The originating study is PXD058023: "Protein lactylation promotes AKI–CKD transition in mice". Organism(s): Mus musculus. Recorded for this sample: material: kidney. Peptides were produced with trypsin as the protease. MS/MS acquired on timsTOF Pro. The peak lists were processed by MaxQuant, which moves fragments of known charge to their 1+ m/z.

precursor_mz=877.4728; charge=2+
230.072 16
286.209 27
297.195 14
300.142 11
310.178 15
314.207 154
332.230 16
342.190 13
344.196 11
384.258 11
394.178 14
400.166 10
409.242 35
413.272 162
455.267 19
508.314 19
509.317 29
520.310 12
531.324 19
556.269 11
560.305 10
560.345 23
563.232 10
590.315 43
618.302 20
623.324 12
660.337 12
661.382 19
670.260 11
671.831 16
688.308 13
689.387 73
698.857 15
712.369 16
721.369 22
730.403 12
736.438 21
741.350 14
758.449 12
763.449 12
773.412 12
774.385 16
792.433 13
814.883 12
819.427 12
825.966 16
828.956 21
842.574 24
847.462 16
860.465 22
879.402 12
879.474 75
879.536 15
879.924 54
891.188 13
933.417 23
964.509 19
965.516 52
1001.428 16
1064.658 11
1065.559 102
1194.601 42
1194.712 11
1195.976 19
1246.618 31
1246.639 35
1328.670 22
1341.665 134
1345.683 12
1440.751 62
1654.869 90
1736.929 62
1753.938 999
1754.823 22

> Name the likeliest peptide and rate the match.
- VK[+86.0368]VFETDNNIVVYK [90%]

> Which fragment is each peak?
a2 (286.209), y2 (310.178), b2 (314.207), y3 (409.242), b3 (413.272), y4 (508.314), b4 (560.345), internal-K[+86.0368]VFE (590.315), b5 (689.387), y12-NH3^2 (712.369), b6-NH3 (773.412), y13-NH3^2 (819.427), y8 (964.509), y9 (1065.559), y10 (1194.601), b10 (1246.639), b11-NH3 (1328.670), y11 (1341.665), b11 (1345.683), y12 (1440.751), y13 (1654.869), p (1753.938)